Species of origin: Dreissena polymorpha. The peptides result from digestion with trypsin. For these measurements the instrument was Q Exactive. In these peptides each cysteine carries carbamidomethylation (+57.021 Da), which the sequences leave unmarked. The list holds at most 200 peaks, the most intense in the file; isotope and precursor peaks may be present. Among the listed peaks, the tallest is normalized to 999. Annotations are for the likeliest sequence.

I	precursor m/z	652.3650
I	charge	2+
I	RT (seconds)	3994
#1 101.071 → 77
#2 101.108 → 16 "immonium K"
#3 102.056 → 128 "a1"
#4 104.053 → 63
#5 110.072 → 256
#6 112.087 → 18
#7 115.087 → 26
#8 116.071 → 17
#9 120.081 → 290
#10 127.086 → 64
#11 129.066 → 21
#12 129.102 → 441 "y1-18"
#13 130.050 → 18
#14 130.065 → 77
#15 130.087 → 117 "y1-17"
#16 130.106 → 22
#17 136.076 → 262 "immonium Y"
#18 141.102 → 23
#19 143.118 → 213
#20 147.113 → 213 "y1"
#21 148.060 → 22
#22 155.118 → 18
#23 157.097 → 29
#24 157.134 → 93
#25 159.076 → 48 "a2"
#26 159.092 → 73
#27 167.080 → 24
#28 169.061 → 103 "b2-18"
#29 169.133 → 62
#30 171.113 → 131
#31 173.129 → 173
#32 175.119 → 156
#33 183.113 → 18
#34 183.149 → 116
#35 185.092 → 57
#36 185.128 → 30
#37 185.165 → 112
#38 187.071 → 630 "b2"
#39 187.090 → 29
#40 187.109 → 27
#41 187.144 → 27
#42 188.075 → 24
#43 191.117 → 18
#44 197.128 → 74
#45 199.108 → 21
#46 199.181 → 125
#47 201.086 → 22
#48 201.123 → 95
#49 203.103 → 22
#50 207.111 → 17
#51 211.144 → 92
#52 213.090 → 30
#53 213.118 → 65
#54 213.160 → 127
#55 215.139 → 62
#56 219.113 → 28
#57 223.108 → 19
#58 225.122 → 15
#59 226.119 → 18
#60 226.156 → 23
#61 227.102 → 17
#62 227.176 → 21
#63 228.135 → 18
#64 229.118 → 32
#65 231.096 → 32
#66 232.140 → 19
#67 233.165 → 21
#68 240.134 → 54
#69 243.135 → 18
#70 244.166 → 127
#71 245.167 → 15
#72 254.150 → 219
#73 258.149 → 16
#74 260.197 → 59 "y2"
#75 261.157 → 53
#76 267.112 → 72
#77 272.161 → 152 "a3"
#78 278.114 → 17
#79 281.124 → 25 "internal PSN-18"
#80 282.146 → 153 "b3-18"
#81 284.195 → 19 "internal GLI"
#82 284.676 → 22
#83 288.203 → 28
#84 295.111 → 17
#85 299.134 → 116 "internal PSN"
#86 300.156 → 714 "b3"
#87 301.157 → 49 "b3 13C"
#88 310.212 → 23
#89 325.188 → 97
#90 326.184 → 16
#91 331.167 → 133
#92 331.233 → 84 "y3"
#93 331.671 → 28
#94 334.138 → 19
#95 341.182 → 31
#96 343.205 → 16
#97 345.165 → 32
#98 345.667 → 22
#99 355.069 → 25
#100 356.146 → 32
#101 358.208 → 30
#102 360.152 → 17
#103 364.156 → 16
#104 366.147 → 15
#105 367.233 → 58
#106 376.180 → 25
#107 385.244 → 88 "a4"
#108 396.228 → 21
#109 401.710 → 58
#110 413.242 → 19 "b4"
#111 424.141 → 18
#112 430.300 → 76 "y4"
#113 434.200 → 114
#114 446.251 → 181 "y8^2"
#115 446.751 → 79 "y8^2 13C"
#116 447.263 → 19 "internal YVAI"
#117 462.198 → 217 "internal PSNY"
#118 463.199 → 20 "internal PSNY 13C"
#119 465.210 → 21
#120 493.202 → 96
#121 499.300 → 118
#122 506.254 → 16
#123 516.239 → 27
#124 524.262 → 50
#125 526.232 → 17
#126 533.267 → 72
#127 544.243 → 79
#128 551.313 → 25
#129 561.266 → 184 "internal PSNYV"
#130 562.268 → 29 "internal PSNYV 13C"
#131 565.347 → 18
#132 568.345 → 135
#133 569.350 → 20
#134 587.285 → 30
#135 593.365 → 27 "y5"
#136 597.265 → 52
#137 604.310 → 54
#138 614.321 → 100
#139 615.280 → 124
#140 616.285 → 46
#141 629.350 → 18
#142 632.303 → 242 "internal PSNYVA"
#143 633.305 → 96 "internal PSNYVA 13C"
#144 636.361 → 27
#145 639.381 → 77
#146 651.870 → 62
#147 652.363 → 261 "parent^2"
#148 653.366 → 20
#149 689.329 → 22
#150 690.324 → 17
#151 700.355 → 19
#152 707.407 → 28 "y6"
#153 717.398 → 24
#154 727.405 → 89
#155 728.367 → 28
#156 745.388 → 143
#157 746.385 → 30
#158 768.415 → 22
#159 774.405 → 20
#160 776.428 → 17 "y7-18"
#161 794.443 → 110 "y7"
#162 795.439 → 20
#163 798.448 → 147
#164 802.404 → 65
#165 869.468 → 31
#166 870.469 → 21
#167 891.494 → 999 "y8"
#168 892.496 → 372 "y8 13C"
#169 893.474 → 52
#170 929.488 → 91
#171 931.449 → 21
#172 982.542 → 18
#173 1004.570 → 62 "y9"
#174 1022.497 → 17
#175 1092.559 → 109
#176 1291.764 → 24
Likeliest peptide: EGLIPSNYVAIK [99%]
Modifications: none | Molecular formula: C60H98N14O18 | Theoretical neutral mass: 1302.7184 Da | Mass error: -2.2 ppm | Matched intensity: 47% | Protein match: SLIT-ROBO Rho GTPase activating protein (DPMN_005057, A0A9D4MSH6) | Protein positions: 149-160
Another precursor seems to contribute: VAPEEHPVLLTEAPLNPK [z=3] - b2 171.11, y2 244.17, y3 358.21, y5 568.35, y6 639.38, y8 869.47, y12 1291.76